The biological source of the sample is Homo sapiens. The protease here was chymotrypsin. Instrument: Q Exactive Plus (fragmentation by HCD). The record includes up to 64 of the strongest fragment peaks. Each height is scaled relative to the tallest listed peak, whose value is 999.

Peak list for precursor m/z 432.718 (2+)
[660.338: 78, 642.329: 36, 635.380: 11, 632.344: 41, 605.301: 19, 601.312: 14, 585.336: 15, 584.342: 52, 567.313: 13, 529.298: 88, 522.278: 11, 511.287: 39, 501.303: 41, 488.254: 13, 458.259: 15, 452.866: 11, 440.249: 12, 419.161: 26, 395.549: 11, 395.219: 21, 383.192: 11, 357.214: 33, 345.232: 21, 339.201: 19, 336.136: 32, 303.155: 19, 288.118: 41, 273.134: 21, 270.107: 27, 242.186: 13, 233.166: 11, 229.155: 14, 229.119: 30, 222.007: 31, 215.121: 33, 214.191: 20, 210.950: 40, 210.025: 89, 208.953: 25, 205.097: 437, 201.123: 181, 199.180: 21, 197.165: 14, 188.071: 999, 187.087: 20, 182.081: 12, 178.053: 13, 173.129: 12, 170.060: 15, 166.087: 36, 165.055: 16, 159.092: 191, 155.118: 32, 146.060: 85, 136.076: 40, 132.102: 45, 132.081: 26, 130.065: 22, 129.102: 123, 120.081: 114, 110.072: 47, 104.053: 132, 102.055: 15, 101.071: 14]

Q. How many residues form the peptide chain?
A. 7 amino acid residues.

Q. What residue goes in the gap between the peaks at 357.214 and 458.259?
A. The gap equals 101.045 and corresponds to threonine (T), which has a residue mass of 101.048.

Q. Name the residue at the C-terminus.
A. W, tryptophan.

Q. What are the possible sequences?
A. KLDTAMW
Confidence: 99%

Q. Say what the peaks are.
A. 104.053 = immonium M, 159.092 = immonium W, 187.087 = y(1)-18, 205.097 = y(1), 214.191 = a(2), 242.186 = b(2), 270.107 = internal-DTA-18, 288.118 = internal-DTA, 336.136 = y(2), 339.201 = b(3)-18, 357.214 = b(3), 419.161 = internal-DTAM, 440.249 = b(4)-18, 458.259 = b(4), 501.303 = a(5), 511.287 = b(5)-18, 529.298 = b(5), 632.344 = a(6), 642.329 = b(6)-18, 660.338 = b(6)

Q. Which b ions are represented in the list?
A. b2, b3, b4, b5 and b6.